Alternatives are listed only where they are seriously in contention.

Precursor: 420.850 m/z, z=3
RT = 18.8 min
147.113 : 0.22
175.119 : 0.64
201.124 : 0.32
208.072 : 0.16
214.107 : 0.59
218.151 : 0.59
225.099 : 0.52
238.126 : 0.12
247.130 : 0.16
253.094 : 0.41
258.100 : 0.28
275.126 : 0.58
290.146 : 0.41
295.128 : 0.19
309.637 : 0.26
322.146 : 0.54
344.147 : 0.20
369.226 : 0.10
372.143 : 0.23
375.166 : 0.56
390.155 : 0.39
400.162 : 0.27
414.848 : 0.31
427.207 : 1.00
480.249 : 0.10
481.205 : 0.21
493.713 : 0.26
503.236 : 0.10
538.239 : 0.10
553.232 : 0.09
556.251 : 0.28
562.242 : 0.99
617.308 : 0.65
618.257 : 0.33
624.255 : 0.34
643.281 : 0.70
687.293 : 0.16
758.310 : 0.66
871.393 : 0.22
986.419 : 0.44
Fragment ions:
* 427.207 = y3
* 562.242 = y9^2
* 643.281 = y5
* 758.310 = y6
* 175.119 = y1
* 214.107 = y3^2
* 275.126 = b2
* 375.166 = y9^3
* 322.146 = y5^2
* 225.099 = internal-HD-CO
* 986.419 = y8
* 290.146 = y2
* 253.094 = internal-HD
* 390.155 = b3
* 618.257 = b5
* 414.848 = p-H2O^3
* 556.251 = y4
* 309.637 = b5^2
* 493.713 = y8^2
* 372.143 = b3-H2O
* 871.393 = y7
* 481.205 = internal-HDLD
* 344.147 = b6-H2O^2
* 687.293 = b6-H2O
* 247.130 = a2
* 503.236 = b4
* 538.239 = y4-H2O
* 553.232 = y9-H2O^2
Proposed peptide: HHDLDSEHDR
Confidence in the match: very strong
Lower-ranked matches: -
Molecular formula: C50H73N19O20
Theoretical neutral mass: 1259.5279 Da
Bond coverage: 9 of 9
Residues whose order the peaks leave open: none

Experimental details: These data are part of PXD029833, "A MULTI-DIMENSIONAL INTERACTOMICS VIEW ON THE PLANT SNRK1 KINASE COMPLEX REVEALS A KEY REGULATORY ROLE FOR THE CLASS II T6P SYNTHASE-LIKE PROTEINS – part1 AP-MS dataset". Taxon: Arabidopsis thaliana. Cleaved with trypsin.